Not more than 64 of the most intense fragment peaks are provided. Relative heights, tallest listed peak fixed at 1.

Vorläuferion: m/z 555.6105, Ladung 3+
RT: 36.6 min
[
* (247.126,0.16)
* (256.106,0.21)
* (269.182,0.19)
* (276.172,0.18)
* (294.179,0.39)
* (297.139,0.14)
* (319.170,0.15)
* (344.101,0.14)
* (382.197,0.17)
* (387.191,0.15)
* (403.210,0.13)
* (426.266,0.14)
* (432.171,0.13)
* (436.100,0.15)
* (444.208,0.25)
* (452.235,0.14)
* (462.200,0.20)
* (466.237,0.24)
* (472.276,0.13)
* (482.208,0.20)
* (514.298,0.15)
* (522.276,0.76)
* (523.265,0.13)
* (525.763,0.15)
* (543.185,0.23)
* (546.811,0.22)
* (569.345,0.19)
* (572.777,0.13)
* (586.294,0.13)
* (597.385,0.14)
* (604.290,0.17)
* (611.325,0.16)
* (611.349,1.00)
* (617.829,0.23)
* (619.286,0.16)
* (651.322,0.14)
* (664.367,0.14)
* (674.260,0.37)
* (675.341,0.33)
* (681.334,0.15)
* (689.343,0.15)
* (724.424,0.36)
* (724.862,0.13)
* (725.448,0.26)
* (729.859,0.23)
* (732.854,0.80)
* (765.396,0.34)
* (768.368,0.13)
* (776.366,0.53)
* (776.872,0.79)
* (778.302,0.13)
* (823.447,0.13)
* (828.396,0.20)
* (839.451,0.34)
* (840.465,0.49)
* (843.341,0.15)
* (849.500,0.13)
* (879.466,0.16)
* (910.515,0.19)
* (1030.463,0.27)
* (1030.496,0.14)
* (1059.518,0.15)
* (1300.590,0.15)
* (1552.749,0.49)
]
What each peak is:
y2 294.179
y4 522.276
y6 765.396
y11 2+ 617.829
y12 2+ 675.341
y13 2+ 732.854
y14 2+ 776.366
b7 674.260
y2-H2O 276.172
y5-H2O 619.286
y14 2+ isotope 776.872
Best candidate: LSDDGDALIKDPMFK, probability 99%
Modified residues: none; Chemical formula: C73H117N17O25S; Monoisotopic mass: 1663.8127 Da; Precursor error: -1.8 ppm; Explained intensity: 32%; Backbone bonds with an ion: 8 of 14; Protein: Acyl-CoA dehydrogenase (CCNA_01368, A0A0H3C7R5); Protein positions: 274-288; Peptide ends: one end was not made by the enzyme

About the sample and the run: The sample originates from Caulobacter vibrioides NA1000. Sample details: strain: NA1000; medium: PYE. Peptides were generated by digestion with trypsin. The experiment used timsTOF Pro as its mass spectrometer.